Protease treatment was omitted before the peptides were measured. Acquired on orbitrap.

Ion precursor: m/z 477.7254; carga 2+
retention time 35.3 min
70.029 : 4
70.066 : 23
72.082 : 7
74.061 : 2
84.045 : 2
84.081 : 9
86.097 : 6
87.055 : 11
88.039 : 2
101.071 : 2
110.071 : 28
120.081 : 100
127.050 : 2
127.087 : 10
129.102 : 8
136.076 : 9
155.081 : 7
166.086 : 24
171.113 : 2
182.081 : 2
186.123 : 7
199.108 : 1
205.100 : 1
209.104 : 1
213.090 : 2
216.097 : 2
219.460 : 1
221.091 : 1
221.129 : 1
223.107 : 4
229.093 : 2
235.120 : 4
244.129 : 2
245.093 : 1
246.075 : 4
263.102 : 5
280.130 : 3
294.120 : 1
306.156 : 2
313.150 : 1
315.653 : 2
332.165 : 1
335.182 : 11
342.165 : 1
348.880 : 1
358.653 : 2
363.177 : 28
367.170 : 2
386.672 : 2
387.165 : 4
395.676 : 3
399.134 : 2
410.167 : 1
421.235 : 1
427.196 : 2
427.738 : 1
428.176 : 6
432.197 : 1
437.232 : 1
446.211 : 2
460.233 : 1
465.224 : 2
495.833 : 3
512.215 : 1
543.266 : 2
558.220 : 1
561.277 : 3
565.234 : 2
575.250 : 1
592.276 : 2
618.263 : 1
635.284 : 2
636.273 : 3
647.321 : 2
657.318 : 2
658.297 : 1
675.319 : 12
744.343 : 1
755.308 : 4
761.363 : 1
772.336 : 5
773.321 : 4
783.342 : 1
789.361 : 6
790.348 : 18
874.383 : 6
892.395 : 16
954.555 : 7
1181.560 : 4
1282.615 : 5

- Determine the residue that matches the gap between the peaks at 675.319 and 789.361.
  Measured gap 114.042 versus residue mass 114.043: a match to asparagine (N).

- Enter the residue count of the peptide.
  9 residues long.

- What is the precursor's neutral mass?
  953.436 Da, found by subtracting 1.00728 from the m/z and multiplying the difference by 2.

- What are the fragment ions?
  70.066 [P immonium] | 74.061 [T immonium] | 87.055 [N immonium] | 110.071 [H immonium] | 120.081 [F immonium] | 127.087 [a2] | 155.081 [b2] | 166.086 [y1] | 171.113 [internal-PT-CO] | 199.108 [internal-PT] | 209.104 [internal-AH] | 216.097 [internal-TN] | 229.093 [internal-NN] | 235.120 [internal-HP] | 263.102 [y2-NH3] | 280.130 [y2] | 306.156 [internal-PAH] | 313.150 [internal-PTN] | 335.182 [a4] | 363.177 [b4] | 386.672 [b8-NH3++] | 427.196 [internal-PTNN] | 460.233 [b5] | 543.266 [b6-H2O] | 561.277 [b6] | 575.250 [y5-NH3] | 592.276 [y5] | 647.321 [a7] | 658.297 [b7-NH3] | 675.319 [b7] | 761.363 [a8] | 772.336 [b8-NH3] | 783.342 [y7-NH3] | 789.361 [b8]

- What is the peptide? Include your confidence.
  GPAHPTNNF
P(correct): 99%
Lower-ranked matches: none found

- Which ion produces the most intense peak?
  mz=120.081; ion=F immonium; description=the immonium ion of phenylalanine

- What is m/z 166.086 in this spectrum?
  m/z 166.086 is identified as y1, representing the last residue (F), charge 1+.